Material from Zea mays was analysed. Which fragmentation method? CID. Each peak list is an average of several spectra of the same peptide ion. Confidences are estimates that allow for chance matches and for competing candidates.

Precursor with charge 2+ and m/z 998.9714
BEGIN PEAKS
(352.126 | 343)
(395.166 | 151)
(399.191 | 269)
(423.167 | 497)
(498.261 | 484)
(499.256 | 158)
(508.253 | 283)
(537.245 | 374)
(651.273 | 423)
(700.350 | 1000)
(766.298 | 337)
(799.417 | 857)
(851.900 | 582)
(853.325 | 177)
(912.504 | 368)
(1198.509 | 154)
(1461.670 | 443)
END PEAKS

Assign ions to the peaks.
399.191 y3 +HDK | 498.261 y4 +V | 700.350 y6 +TT | 799.417 y7 +V | 912.504 y8 +I | 1461.670 y13 | 851.900 y16 2+ +GAI | 352.126 b3 +YMG | 423.167 b4 +A | 651.273 b6 +ID | 766.298 b7 +D | 853.325 b8 +S | 1198.509 b11 +TMI | 395.166 a4 | 499.256 y4 isotope

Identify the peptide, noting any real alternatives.
* YMGAIDDSTMIVTTVHDK, 0.99

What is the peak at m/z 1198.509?
It is b11 at m/z 1198.509: the first 11 residues (YMGAIDDSTMI), charge 1+.

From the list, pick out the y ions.
y3, y4, y6, y7, y8, y13 and y16.

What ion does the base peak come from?
m/z 700.350 is y6: the last 6 residues (TTVHDK), charge 1+.